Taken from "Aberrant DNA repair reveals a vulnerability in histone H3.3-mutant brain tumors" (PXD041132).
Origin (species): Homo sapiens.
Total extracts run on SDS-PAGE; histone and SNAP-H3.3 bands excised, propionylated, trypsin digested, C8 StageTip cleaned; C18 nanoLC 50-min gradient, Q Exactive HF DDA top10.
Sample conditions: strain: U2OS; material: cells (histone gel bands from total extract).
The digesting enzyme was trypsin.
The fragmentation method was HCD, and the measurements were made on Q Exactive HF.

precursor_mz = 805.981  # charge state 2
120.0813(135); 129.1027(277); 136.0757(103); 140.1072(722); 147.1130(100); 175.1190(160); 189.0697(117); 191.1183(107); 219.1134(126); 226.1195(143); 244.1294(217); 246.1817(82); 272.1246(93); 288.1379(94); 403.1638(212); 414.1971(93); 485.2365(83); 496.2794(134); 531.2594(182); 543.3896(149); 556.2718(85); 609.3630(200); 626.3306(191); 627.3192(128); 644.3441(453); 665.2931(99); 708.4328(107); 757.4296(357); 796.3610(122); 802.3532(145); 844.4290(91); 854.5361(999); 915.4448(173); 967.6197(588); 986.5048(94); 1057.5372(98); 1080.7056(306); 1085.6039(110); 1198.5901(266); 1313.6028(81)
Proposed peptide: MGVDKIIPVDK[Propionyl]LVK
Assignment confidence: 90%
Competing matches: none
Chemical formula: C74H131N17O20S
Share of listed intensity explained: 62%
Bond coverage: 9 of 13
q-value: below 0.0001
Neutral mass: 1609.947 Da
Stretches of unproven order: M1-G2, P8-D10, K11-L12
Identified fragments: 147.1130 -> y1 | 246.1817 -> y2 | 543.3896 -> y4 | 854.5361 -> y7 | 967.6197 -> y8 | 1080.7056 -> y9 | 189.0697 -> b2 | 288.1379 -> b3 | 403.1638 -> b4 | 531.2594 -> b5 | 644.3441 -> b6 | 757.4296 -> b7 | 129.1027 -> y1-H2O | 626.3306 -> b6-H2O | 627.3192 -> b6-NH3 | 244.1294 -> DK internal | 272.1246 -> GVD internal | 496.2794 -> PVDK[Propionyl] internal | 609.3630 -> PVDK[Propionyl]L internal | 708.4328 -> PVDK[Propionyl]LV internal